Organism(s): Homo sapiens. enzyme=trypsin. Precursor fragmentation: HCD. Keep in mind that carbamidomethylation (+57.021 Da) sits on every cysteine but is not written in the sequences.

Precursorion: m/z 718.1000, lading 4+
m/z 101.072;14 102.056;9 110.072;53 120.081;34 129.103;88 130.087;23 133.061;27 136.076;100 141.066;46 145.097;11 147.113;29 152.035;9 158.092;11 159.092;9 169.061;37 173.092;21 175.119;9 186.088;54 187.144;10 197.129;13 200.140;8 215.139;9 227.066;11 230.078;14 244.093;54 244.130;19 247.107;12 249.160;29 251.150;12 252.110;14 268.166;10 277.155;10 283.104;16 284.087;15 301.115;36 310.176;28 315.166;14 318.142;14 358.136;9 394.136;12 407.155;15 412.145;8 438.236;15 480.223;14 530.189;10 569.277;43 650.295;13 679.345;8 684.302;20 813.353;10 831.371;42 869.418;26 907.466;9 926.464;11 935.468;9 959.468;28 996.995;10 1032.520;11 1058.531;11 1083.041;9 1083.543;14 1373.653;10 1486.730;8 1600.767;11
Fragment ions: 147.11: y1; 310.18: y2; 438.24: y4; 569.28: y5; 684.30: y6; 831.37: y7; 959.47: y8; 1058.53: y9; 1373.65: y12; 1486.73: y13; 1600.77: y14; 869.42: y15(2+); 997.00: y18(2+); 1032.52: y19(2+); 1083.04: y20(2+); 186.09: b2; 301.12: b3; 129.10: y1-H2O; 130.09: y1-NH3; 813.35: y7-H2O; 169.06: b2-NH3; 283.10: b3-H2O; 284.09: b3-NH3; 412.15: b4-NH3; 158.09: a2; 145.10: int TA-CO; 173.09: int TA; 187.14: int LT-CO; 197.13: int LT-H2O; 215.14: int LT; 230.08: int ND; 244.09: int DQ; 244.13: int TAA; 249.16: int YL-CO; 251.15: int LH; 252.11: int HN; 277.16: int YL; 315.17: int TAAA; 358.14: int NDQ; 407.16: int DQY; 480.22: int HNLD; 101.07: immonium Q; 102.06: immonium E; 110.07: immonium H; 120.08: immonium F; 136.08: immonium Y; 1083.54: y20(2+) 13C
Call: ANDQYLTAAALHNLDEAVKFDMGAYK (very high)
PTMs: none
Monoisotopic mass: 2868.3752 Da
Error: -1.5 ppm
Explained intensity: 83%
Bonds covered: 17 of 25
Taxon: Homo sapiens
Order not fixed by the main ion series: A1-N2, Q4-L6, A9-L11, D15-A17, G23-A24